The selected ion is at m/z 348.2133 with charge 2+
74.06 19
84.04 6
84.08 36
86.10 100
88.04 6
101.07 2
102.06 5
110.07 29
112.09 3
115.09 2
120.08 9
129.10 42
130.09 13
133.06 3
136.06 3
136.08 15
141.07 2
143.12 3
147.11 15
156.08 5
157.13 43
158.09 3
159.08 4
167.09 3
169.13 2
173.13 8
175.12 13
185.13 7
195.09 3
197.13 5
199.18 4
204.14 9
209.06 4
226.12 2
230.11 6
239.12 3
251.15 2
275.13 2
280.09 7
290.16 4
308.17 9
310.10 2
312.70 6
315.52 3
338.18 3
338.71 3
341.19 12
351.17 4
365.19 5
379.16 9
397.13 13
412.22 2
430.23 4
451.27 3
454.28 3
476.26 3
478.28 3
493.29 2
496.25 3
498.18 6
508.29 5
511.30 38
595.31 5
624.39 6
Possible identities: {"ALGLHGK": "near certain"}
Calculated monoisotopic mass: 694.4126 Da; Mass error: -0.8 ppm; Matched intensity: 63%; Backbone bonds with an ion: 6 of 6; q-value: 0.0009; Taxon: Homo sapiens; Observed mass: 694.412 Da; Stretches of unproven order: none
Assignments: y1+ at 147.11, y2+ at 204.14, y3+ at 341.19, y4+ at 454.28, y5+ at 511.30, y6+ at 624.39, y6++ at 312.70, b2+ at 185.13, y1-H2O+ at 129.10, y1-NH3+ at 130.09, a2+ at 157.13, internal HG-CO at 167.09, internal HG at 195.09, internal LH at 251.15, internal GLH at 308.17, internal GLHG at 365.19, imm(K-NH3) at 84.08, imm(L/I) at 86.10, imm(H) at 110.07

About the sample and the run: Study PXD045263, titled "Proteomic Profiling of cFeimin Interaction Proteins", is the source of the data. The sample was obtained from Homo sapiens. Sample details: strain: HSkMC; material: skeletal muscle cells; genotype: overexpression of Flag-tagged cFeimin; treatment: adenoviral infection; bait Flag-cFeimin; time: 48 h differentiation; extract: anti-Flag (DYKDDDK) agarose pull-down; fraction: gel region 50-75 kDa. Enzyme used for proteolysis: trypsin. Instrument used: Orbitrap Fusion. Fragmentation used: HCD.